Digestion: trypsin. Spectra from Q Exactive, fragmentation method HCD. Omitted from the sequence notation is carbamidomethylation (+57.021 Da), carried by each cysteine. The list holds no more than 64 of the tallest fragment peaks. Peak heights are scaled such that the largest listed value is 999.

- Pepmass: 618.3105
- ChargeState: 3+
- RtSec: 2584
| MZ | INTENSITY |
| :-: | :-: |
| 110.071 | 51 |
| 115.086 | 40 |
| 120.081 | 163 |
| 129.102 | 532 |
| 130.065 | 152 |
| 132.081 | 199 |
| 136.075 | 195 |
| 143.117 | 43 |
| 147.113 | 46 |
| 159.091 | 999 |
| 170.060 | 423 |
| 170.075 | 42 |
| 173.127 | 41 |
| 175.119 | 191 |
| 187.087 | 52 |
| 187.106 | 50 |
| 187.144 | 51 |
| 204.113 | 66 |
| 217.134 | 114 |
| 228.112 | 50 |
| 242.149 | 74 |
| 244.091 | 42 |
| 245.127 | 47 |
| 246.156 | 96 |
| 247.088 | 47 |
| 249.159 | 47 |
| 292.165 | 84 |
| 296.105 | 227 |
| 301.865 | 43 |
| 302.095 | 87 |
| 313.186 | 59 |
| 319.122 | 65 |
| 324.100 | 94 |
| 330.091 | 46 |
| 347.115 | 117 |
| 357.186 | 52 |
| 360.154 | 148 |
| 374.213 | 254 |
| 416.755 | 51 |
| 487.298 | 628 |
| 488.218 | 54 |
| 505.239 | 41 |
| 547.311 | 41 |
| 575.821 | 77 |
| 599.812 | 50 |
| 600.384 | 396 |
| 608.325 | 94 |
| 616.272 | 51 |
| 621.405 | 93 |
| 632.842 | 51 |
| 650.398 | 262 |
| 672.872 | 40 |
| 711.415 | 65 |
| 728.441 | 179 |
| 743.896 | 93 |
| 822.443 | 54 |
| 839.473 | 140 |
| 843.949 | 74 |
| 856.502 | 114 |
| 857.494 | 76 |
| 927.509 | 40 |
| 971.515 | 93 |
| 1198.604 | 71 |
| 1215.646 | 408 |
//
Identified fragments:
m/z 120.081: Imm-F
m/z 136.075: Imm-Y
m/z 159.091: Imm-W
m/z 175.119: y1
m/z 217.134: int(PF-CO)
m/z 242.149: int(QI)
m/z 244.091: int(DQ)
m/z 245.127: int(PF)
m/z 246.156: y2
m/z 292.165: int(YK)
m/z 296.105: int(CY-CO)
m/z 313.186: int(LQA)
m/z 319.122: a2
m/z 324.100: int(CY)
m/z 347.115: b2
m/z 357.186: y3-NH3
m/z 360.154: int(PFD)
m/z 374.213: y3
m/z 487.298: y4
m/z 599.812: y10-NH3++
m/z 600.384: y5
m/z 608.325: y10++
m/z 616.272: int(PFDQQ)
m/z 711.415: y6-NH3
m/z 728.441: y6
m/z 839.473: y7-NH3
m/z 856.502: y7
m/z 971.515: y8
m/z 1198.604: y10-NH3
m/z 1215.646: y10
Top hit: WCYKPFDQQILQAR
Match probability: 99%
Modifications: only the fixed ones
Elemental formula: C85H125N23O22S
Theoretical neutral mass: 1851.9090 Da
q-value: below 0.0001
Measured neutral mass: 1851.910 Da
Order taken from the database: W1-C2, Y3-K4, P5-F6